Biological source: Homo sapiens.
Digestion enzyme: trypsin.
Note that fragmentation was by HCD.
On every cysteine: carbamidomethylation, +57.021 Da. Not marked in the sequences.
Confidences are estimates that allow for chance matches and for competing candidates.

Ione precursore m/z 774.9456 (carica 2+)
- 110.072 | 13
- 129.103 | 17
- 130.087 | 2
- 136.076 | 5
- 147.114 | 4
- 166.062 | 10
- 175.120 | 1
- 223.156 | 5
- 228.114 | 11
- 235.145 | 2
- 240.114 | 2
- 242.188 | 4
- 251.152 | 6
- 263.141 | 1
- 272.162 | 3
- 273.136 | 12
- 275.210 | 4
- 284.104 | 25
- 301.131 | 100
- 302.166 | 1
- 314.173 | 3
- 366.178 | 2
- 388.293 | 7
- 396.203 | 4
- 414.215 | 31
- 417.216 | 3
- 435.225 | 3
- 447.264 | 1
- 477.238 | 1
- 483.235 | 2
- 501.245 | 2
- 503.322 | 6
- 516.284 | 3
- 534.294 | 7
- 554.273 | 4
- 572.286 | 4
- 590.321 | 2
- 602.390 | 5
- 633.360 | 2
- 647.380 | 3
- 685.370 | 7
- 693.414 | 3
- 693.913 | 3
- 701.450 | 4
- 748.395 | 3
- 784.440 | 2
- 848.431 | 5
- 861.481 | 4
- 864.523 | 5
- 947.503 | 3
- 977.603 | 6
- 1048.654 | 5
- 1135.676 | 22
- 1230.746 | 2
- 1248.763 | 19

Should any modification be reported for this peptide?
The answer is no.

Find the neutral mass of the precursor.
By the relation M = (m/z − 1.00728) × 2, M is 1547.877 Da.

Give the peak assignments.
301.131: b2; 414.215: b3; 1135.676: y10; 1248.763: y11; 129.103: y1-H2O; 110.072: immonium H; 273.136: a2; 388.293: y3; 685.370: b6; 977.603: y8; 503.322: y4; 251.152: int HI; 223.156: int HI-CO; 136.076: immonium Y; 848.431: b7; 602.390: y5; 1048.654: y9; 864.523: y7; 572.286: b5; 396.203: b3-H2O; 554.273: b5-H2O; 275.210: y2; 147.114: y1; 242.188: int LK; 693.913: y12++ isotope; 435.225: int SALY; 272.162: int ISA; 947.503: b8; 693.414: y12++; 314.173: int VVD; 235.145: int YV-CO; 501.245: b4; 483.235: b4-H2O; 130.087: y1-NH3; 1230.746: y11-H2O; 447.264: int ALYV; 477.238: int YVVD; 263.141: int YV

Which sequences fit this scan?
YHISALYVVDLKK
Chance of being right: 0.99
Other candidates: -